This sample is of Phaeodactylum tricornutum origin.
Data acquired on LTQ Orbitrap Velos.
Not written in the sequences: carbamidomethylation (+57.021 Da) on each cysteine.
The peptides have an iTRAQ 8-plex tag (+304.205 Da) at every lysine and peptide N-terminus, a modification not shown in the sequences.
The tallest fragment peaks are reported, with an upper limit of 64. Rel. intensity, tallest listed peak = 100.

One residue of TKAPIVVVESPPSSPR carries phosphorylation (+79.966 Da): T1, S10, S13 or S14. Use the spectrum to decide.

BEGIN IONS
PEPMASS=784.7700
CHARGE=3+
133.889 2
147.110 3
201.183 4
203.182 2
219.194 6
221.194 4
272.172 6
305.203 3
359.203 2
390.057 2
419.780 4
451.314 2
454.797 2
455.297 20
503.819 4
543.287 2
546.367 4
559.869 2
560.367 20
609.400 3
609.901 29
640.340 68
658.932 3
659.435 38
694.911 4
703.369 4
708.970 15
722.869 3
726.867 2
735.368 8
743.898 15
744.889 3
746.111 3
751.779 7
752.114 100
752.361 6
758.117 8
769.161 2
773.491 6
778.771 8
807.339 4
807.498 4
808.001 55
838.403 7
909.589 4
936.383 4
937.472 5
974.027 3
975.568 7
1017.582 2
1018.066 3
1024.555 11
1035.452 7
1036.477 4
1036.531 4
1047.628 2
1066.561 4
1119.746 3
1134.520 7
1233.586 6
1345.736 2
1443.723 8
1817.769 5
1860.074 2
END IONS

Putting the modification on S10 matches y(5) at 543.287 and y(6) at 640.340; putting it on S13 does not. Judged by y(3) at 359.203, y(5) at 543.287 and y(6) at 640.340, the fit is to S10 and not to S14. Putting the modification on S10 matches b(5)++ at 560.367, b(6)++ at 609.901 and b(7)++ at 659.435; putting it on T1 does not. The site of modification is S10; the peptide is TKAPIVVVES[Phospho]PPSSPR.

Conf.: confident
Matched peaks: 272.172 [y(2)]; 359.203 [y(3)]; 419.780 [b(2)++]; 455.297 [b(3)++]; 503.819 [b(4)++]; 543.287 [y(5)]; 560.367 [b(5)++]; 609.901 [b(6)++]; 640.340 [y(6)]; 659.435 [b(7)++]; 708.970 [b(8)++]; 752.114 [precursor-H3PO4+++]; 773.491 [b(9)++]; 778.771 [precursor-H2O+++]; 807.339 [y(7)]; 808.001 [b(10)-H3PO4++]; 838.403 [y(8)-H3PO4]; 909.589 [b(3)]; 936.383 [y(8)]; 937.472 [y(9)-H3PO4]; 974.027 [y(15)++]; 1035.452 [y(9)]; 1036.531 [y(10)-H3PO4]; 1119.746 [b(5)]; 1134.520 [y(10)]; 1233.586 [y(11)]; 1345.736 [y(13)-H3PO4]; 1443.723 [y(13)]